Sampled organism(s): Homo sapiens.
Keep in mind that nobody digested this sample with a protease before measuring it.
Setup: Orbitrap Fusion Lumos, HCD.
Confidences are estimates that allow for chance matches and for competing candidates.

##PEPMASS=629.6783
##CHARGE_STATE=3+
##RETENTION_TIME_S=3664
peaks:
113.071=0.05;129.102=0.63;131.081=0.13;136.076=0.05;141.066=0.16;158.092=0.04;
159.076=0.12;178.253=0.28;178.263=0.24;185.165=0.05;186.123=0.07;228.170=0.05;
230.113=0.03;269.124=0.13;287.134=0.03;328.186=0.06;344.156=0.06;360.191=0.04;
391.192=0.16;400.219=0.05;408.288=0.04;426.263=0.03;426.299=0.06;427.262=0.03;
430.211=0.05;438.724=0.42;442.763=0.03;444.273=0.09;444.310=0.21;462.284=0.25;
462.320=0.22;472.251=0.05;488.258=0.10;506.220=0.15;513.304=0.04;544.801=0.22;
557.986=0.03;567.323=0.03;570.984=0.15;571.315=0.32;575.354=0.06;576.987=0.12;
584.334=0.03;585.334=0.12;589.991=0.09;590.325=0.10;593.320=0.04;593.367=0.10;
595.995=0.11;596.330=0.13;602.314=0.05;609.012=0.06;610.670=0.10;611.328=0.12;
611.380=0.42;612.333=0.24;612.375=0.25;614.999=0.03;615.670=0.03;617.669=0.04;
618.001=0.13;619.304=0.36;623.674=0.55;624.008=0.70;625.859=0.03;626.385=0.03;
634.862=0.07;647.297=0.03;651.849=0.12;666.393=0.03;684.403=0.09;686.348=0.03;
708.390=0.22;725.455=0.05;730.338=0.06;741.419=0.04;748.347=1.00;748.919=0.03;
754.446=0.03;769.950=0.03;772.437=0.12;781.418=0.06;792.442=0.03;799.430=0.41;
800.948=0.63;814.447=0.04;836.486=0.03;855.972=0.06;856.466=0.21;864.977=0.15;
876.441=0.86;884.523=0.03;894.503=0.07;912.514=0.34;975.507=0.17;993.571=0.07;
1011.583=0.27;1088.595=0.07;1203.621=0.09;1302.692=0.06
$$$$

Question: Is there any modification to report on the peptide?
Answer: No, none to report.

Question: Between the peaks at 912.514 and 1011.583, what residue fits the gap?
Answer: Spacing 99.069 -> valine (V), residue mass 99.068.

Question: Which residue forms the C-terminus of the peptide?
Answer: Residue: threonine (T).

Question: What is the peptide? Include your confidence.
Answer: GTQGKIVDLVKELDRDT (0.99)

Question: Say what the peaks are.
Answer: 131.081 [a2] | 141.066 [b2-H2O] | 159.076 [b2] | 186.123 [internal GK] | 228.170 [internal VK] | 230.113 [internal TQ] | 269.124 [b3-H2O] | 287.134 [b3] | 328.186 [internal IVD] | 344.156 [b4] | 391.192 [y3] | 400.219 [b8++] | 430.211 [y7-NH3++] | 438.724 [y7++] | 472.251 [b5] | 488.258 [y8++] | 506.220 [y4] | 544.801 [y9++] | 567.323 [b6-H2O] | 576.987 [y15+++] | 585.334 [b6] | 602.314 [y10++] | 610.670 [y16+++] | 619.304 [y5] | 623.674 [prec-H2O+++] | 624.008 [prec-NH3+++] | 625.859 [b12-H2O++] | 634.862 [b12++] | 651.849 [y11++] | 666.393 [b7-H2O] | 684.403 [b7] | 708.390 [y12++] | 730.338 [y6-H2O] | 748.347 [y6] | 748.919 [b14++] | 772.437 [y13++] | 781.418 [b8-H2O] | 792.442 [y14-NH3++] | 799.430 [b8] | 800.948 [y14++] | 855.972 [y15-H2O++] | 856.466 [y15-NH3++] | 864.977 [y15++] | 876.441 [y7] | 884.523 [a9] | 894.503 [b9-H2O] | 912.514 [b9] | 975.507 [y8] | 993.571 [b10-H2O] | 1011.583 [b10] | 1088.595 [y9] | 1203.621 [y10] | 1302.692 [y11]